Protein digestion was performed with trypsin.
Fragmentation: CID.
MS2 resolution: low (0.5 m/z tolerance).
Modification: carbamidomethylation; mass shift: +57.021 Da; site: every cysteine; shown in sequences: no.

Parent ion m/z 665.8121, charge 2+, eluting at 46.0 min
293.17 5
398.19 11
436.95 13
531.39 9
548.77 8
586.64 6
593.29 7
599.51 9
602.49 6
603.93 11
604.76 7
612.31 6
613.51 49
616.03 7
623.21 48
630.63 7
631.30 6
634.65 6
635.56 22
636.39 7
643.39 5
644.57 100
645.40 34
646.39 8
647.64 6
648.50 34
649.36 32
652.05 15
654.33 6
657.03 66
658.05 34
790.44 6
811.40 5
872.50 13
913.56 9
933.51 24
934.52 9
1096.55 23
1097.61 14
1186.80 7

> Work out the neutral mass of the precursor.
1329.610 Da, calculated as (m/z − 1.00728) × 2.

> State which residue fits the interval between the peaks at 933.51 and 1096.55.
Gap: 163.04 | Match: tyrosine (Y) | Residue mass: 163.06

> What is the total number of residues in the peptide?
Residue count: 11.

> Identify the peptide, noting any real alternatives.
KYVEENGLYES
Probability: 0.99

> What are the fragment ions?
398.19	y3
811.40	y7
933.51	b8
1096.55	b9
548.77	b9^2
613.51	b10^2
631.30	b5-H2O
657.03	p-H2O^2
934.52	b8 M+1
1097.61	b9 M+1